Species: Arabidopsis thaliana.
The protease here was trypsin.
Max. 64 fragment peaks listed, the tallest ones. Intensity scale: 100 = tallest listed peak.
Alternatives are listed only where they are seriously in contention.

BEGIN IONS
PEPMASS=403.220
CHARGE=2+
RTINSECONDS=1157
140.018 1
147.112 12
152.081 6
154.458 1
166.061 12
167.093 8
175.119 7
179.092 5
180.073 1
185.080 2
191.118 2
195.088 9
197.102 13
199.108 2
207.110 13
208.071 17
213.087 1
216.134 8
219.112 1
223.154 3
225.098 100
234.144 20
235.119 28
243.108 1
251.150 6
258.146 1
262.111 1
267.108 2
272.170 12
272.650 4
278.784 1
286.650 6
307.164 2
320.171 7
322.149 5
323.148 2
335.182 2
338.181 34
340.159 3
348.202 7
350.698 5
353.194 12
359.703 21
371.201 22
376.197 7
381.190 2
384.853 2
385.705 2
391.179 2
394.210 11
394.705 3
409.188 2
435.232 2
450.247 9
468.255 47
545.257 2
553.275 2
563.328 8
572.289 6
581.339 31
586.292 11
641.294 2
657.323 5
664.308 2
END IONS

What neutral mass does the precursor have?
804.425 Da, obtained as 2 × (m/z − 1.00728).

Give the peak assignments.
147.112	y1 +K
234.144	y2 +S
371.201	y3 +H
468.255	y4 +P
581.339	y5 +L
359.703	y6^2 +H
225.098	b2 +SH
338.181	b3 +L
435.232	b4 +P
572.289	b5 +H
286.650	b5^2
216.134	y2-H2O
353.194	y3-H2O
450.247	y4-H2O
563.328	y5-H2O
350.698	y6-H2O^2
320.171	b3-H2O
197.102	a2
394.210	precursor-H2O^2
394.705	precursor-NH3^2
223.154	internal HL-CO
235.119	internal PH
251.150	internal HL
322.149	internal PHS
348.202	internal HLP

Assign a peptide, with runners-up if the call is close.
{"SHLPHSK": "almost certain"}

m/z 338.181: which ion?
The peak at m/z 338.181 is b3: the first 3 residues (SHL), charge 1+.

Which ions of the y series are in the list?
y1, y2, y3, y4, y5 and y6.

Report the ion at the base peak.
The signal at m/z 225.098 corresponds to b2, namely the first 2 residues (SH), charge 1+.